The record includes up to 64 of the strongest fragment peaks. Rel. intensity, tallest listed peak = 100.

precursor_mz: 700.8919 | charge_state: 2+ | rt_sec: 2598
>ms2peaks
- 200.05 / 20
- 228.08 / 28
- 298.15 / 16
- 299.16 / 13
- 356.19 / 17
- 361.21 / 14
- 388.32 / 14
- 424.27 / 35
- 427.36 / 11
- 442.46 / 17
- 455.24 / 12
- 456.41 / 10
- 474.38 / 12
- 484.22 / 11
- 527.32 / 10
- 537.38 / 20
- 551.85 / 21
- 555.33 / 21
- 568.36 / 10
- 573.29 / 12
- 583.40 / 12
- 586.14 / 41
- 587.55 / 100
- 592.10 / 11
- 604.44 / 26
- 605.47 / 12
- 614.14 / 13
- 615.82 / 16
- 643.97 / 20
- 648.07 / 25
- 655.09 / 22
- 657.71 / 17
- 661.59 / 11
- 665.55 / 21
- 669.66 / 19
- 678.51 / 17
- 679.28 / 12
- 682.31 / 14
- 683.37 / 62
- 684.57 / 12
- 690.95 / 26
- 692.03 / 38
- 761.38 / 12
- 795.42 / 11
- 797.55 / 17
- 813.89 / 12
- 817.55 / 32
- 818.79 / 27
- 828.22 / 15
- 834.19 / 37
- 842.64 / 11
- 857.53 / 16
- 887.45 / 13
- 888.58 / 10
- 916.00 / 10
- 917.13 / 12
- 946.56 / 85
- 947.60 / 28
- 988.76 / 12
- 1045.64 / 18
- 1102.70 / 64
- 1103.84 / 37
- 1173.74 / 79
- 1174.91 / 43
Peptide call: [Carbamidomethyl]-GLAGVENVSELKK, very likely
Modified residues: carbamidomethylation on the N-terminus
Formula: C60H105N17O21
Explained intensity: 48%
Source protein: Glycogen phosphorylase, muscle form (Pygm, Q9WUB3)
Species: Mus musculus
Measured neutral mass: 1399.769 Da
Residues the ladder does not order: N7-V8, S9-E10, L11-K13
Peak assignments: 228.08 [b2], 356.19 [b4], 388.32 [y3], 427.36 [a5], 455.24 [b5], 551.85 [y10(2+)], 587.55 [y11(2+)], 604.44 [y5], 605.47 [y5 13C], 643.97 [y12(2+)], 692.03 [precursor-H2O(2+)], 797.55 [b8], 817.55 [y7], 946.56 [y8], 947.60 [y8 13C], 1045.64 [y9], 1102.70 [y10], 1103.84 [y10 13C], 1173.74 [y11], 1174.91 [y11 13C]

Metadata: Sample from Mus musculus. Proteolysis: trypsin. The fragmentation method was CID, and the measurements were made on LTQ Orbitrap Elite. Fragment m/z values are accurate only to about 0.5.